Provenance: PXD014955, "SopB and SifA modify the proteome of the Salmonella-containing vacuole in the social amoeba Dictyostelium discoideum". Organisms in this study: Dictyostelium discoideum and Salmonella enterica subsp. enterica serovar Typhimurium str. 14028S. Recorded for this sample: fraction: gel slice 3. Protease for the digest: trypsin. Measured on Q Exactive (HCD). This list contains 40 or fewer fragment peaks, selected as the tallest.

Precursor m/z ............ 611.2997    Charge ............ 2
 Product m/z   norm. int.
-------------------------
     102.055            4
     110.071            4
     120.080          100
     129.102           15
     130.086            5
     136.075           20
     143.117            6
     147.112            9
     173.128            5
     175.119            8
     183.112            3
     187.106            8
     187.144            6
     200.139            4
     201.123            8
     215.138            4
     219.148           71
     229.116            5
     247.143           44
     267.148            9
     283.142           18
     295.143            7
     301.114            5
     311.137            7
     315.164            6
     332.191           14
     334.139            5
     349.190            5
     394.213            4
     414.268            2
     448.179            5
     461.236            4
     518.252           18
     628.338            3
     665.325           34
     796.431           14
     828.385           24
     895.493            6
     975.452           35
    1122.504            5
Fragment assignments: immonium E at 102.055; immonium F at 120.080; y1-H2O at 129.102; y1-NH3 at 130.086; immonium Y at 136.075; y1 at 147.112; y2-H2O at 200.139; y2-NH3 at 201.123; a2 at 219.148; b2 at 247.143; internal-FF-CO at 267.148; internal-FY-CO at 283.142; internal-FF at 295.143; internal-GEN at 301.114; internal-FY at 311.137; y3-NH3 at 315.164; y3 at 332.191; internal-FGE at 334.139; b3 at 394.213; internal-FGEN at 448.179; y4 at 461.236; y5 at 518.252; y6 at 665.325; y7 at 828.385; y8 at 975.452; y9 at 1122.504
Suggested sequence: VFFYFGENAK
Conf.: confident, 99%
Formula: C61H80N12O15; Backbone bonds with an ion: 8 of 9; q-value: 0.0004; Protein match: DUF4460 domain-containing protein (DDB_G0277327, Q86K67); Residues: 340-349; Taxon: Dictyostelium discoideum; Residues the ladder does not order: N8-A9